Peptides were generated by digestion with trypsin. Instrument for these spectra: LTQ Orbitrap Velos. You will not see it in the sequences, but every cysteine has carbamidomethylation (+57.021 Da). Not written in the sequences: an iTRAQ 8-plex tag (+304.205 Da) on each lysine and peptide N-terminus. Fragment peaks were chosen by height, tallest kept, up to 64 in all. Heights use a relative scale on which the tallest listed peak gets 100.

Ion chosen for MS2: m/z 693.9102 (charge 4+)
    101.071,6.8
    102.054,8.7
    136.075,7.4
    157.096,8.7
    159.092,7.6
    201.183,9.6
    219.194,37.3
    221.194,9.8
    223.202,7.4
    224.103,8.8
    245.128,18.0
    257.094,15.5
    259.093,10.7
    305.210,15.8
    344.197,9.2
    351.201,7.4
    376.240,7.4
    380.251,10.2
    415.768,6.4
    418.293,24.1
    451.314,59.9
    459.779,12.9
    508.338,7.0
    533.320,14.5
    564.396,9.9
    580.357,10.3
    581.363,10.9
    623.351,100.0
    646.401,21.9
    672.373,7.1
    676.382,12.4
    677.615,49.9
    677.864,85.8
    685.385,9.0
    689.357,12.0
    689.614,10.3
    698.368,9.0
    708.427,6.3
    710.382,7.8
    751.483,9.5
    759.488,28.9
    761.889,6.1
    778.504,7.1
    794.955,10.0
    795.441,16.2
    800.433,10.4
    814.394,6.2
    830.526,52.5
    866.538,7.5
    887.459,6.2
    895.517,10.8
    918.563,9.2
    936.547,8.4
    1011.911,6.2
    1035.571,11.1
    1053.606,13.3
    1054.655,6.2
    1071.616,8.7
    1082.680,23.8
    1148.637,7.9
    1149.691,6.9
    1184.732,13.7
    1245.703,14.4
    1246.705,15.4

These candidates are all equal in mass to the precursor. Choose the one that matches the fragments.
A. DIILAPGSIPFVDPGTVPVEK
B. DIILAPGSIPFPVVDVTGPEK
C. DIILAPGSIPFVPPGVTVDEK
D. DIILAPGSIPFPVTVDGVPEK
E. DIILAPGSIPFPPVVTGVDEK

(C)
Series b and y, matched ions: 11 for A, 10 for B, 13 for C, 10 for D and 9 for E.

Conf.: 99%
Peak assignments:
623.351,y9++
451.314,y1+
830.526,b5+
759.488,b4+
646.401,b3+
305.210,cleaved tag
1246.705,y9+ M+1
533.320,b2+
1245.703,y9+
1184.732,b9+
1053.606,b8-H2O+
895.517,y5+
580.357,y2+
794.955,y12++
344.197,internal-PFV
102.054,immonium E
1071.616,b8+
1148.637,y8+
351.201,internal-VPPG